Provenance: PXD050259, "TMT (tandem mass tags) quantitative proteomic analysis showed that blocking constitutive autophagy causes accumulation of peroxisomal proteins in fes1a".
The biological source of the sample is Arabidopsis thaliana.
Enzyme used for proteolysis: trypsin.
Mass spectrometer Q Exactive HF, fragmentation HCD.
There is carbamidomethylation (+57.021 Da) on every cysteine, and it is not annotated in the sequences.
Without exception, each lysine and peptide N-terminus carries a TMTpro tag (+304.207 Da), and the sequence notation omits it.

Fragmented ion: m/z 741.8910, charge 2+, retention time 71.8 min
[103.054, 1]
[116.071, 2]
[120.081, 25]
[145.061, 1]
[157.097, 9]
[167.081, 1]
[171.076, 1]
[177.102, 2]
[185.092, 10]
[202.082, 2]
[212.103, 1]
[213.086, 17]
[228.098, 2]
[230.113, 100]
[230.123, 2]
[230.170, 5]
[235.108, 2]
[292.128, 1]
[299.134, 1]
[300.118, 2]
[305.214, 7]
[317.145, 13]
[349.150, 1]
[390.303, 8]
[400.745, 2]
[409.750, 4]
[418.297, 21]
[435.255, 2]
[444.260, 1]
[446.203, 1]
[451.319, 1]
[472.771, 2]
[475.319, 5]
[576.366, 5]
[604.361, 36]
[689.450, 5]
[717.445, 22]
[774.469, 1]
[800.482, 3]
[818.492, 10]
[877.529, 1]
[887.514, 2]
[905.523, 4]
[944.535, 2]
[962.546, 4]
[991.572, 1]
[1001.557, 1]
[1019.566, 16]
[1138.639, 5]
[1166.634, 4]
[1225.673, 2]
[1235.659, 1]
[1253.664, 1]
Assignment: IGEITSGGFSPN, probability 0.99
PTMs: only the fixed ones
Formula: C59[13C]7H104N14[15N]2O22
Calculated mass: 1481.7687 Da
Precursor mass error: -0.8 ppm
Bond coverage: 10 of 11
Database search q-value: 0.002
Neutral mass: 1481.767 Da
Stretches of unproven order: P11-N12
Fragment assignments:
[103.054, 1] "?"
[116.071, 2] "?"
[120.081, 25] "imm(F)"
[145.061, 1] "int(SG)"
[157.097, 9] "int(SP-CO)"
[167.081, 1] "int(SP-H2O)"
[171.076, 1] "?"
[177.102, 2] "?"
[185.092, 10] "int(SP)"
[202.082, 2] "int(SGG)"
[212.103, 1] "y2-H2O"
[213.086, 17] "y2-NH3"
[228.098, 2] "?"
[230.113, 100] "y2"
[230.123, 2] "?"
[230.170, 5] "?"
[235.108, 2] "int(FS)"
[292.128, 1] "int(GFS)"
[299.134, 1] "y3-H2O"
[300.118, 2] "y3-NH3"
[305.214, 7] "intact tag"
[317.145, 13] "y3"
[349.150, 1] "int(SGGF)"
[390.303, 8] "a1"
[400.745, 2] "?"
[409.750, 4] "?"
[418.297, 21] "b1"
[435.255, 2] "?"
[444.260, 1] "?"
[446.203, 1] "y4-H2O"
[451.319, 1] "?"
[472.771, 2] "?"
[475.319, 5] "b2"
[576.366, 5] "a3"
[604.361, 36] "b3"
[689.450, 5] "a4"
[717.445, 22] "b4"
[774.469, 1] "?"
[800.482, 3] "b5-H2O"
[818.492, 10] "b5"
[877.529, 1] "a6"
[887.514, 2] "b6-H2O"
[905.523, 4] "b6"
[944.535, 2] "b7-H2O"
[962.546, 4] "b7"
[991.572, 1] "a8"
[1001.557, 1] "b8-H2O"
[1019.566, 16] "b8"
[1138.639, 5] "a9"
[1166.634, 4] "b9"
[1225.673, 2] "a10"
[1235.659, 1] "b10-H2O"
[1253.664, 1] "b10"